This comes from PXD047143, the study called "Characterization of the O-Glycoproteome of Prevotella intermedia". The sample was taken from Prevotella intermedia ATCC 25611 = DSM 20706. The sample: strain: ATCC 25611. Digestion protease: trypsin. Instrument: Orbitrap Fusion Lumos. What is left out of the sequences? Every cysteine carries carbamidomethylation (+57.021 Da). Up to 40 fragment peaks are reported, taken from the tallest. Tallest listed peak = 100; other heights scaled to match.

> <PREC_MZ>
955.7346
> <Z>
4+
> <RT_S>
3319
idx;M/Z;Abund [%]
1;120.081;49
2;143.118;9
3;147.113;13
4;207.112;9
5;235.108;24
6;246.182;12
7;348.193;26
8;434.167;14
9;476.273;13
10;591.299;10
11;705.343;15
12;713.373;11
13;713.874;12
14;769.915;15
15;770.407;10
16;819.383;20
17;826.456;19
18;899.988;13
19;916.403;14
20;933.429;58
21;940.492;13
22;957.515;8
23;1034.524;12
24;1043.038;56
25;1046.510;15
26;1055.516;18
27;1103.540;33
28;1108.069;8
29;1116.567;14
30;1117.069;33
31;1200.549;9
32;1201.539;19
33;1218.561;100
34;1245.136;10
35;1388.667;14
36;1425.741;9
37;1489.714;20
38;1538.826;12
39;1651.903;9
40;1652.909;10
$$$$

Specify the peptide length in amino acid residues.
Peptide length = 35 residues.

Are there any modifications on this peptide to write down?
Yes, namely deamidation on N25.

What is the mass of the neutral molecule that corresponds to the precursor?
The value is 3818.909 Da, the product of (m/z − 1.00728) and 4.

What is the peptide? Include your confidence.
AYIIGHDGLDKLEILFNGDFVTGIN[Deamidated]GINNNDTEVK
Reliability: 0.99
Other contenders: none

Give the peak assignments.
120.081 = imm. F, 147.113 = y1, 207.112 = a2, 235.108 = b2, 246.182 = y2, 348.193 = b3, 434.167 = internal FNGD, 476.273 = y4, 591.299 = y5, 705.343 = y6, 713.373 = b13²⁺, 713.874 = b13²⁺ isotope, 769.915 = b14²⁺, 819.383 = y7, 826.456 = b15²⁺, 899.988 = b16²⁺, 916.403 = y8-NH3, 933.429 = y8, 940.492 = b9, 1034.524 = b19-NH3²⁺, 1043.038 = b19²⁺, 1046.510 = y9, 1055.516 = b10, 1103.540 = y10, 1116.567 = b20²⁺, 1117.069 = b20²⁺ isotope, 1200.549 = y11-H2O, 1201.539 = y11-NH3, 1218.561 = y11, 1245.136 = b23²⁺, 1388.667 = y13, 1425.741 = b13, 1489.714 = y14, 1538.826 = b14, 1651.903 = b15, 1652.909 = b15 isotope

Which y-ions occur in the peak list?
y1, y2, y4, y5, y6, y7, y8, y9, y10, y11, y13 and y14.

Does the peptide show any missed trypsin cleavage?
1 skipped, after K11.